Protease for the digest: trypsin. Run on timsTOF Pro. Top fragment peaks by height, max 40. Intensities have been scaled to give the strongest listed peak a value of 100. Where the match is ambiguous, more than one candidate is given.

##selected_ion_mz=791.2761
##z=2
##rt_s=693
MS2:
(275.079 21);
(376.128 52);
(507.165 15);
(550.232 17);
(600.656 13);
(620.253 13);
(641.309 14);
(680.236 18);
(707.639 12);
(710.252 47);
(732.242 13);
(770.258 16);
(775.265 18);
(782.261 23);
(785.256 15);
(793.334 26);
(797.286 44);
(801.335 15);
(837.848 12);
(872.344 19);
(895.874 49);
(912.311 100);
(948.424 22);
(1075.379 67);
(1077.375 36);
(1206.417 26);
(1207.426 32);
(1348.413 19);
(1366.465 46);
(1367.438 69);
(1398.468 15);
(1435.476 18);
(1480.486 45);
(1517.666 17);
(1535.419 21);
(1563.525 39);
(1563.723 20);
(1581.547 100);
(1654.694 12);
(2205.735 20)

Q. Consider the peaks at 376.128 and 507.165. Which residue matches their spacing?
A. The residue mass of methionine (M) is 131.040, which matches the gap of 131.037.

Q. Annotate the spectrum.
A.
550.232,y4+
710.252,y5+ +C[+57.0215]
797.286,y6+ +S
912.311,y7+ +D
1075.379,y8+ +Y
1206.417,y9+ +M
1366.465,y10+ +C[+57.0215]
1480.486,y11+ +N
376.128,b3+ +TNC[+57.0215]
507.165,b4+ +M
785.256,b6+ +YD
732.242,y11-NH3++
782.261,prec-H2O++
1581.547,prec+
275.079,internal NC[+57.0215]
1207.426,y9+ isotope

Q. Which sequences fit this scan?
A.
* TNC[+57.0215]MYDSC[+57.0215]NC[+57.0215]EK [0.99]

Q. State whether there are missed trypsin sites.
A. None present.

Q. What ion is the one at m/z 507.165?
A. That peak, m/z 507.165, is b4+: the first 4 residues (TNCM), charge 1+.

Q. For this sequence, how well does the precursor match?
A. Theoretical m/z 791.2755; mass error +0.8 ppm.

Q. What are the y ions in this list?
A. y4, y5, y6, y7, y8, y9, y10 and y11.